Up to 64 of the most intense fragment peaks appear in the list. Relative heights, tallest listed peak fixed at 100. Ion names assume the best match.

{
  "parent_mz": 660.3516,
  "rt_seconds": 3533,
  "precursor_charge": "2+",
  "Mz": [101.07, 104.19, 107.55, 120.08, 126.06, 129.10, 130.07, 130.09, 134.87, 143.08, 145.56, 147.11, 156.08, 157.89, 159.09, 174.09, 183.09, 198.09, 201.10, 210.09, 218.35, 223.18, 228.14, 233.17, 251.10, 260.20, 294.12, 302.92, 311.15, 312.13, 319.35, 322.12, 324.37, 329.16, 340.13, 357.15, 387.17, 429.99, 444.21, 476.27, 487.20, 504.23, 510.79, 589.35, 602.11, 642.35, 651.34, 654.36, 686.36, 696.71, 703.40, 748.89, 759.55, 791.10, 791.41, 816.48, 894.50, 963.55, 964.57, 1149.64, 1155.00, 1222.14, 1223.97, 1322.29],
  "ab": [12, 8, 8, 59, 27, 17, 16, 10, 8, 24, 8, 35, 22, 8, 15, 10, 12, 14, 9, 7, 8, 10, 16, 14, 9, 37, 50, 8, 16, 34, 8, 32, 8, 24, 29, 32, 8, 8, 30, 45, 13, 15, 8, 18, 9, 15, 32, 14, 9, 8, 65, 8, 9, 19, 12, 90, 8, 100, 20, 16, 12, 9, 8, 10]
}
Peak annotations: {"147.11": "y1", "260.20": "y2", "476.27": "y4", "589.35": "y5", "703.40": "y6", "816.48": "y7", "963.55": "y8", "1149.64": "y9", "357.15": "b2", "504.23": "b3", "129.10": "y1-H2O", "130.09": "y1-NH3", "686.36": "y6-NH3", "340.13": "b2-NH3", "487.20": "b3-NH3", "143.08": "a1", "329.16": "a2", "651.34": "precursor-H2O++", "228.14": "int(IN)", "444.21": "int(NITD)", "101.07": "immonium Q", "120.08": "immonium F", "159.09": "immonium W"}
Assignment: (+42.01)-QWFINITDIK
Confidence in the match: 99%
Other possibilities: -
Modified residues: acetylation on the N-terminus; Monoisotopic mass: 1318.6921 Da; Bond coverage: 8 of 9; Observed mass: 1318.689 Da

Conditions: Species: Homo sapiens. Digested with trypsin. Which fragmentation method? HCD.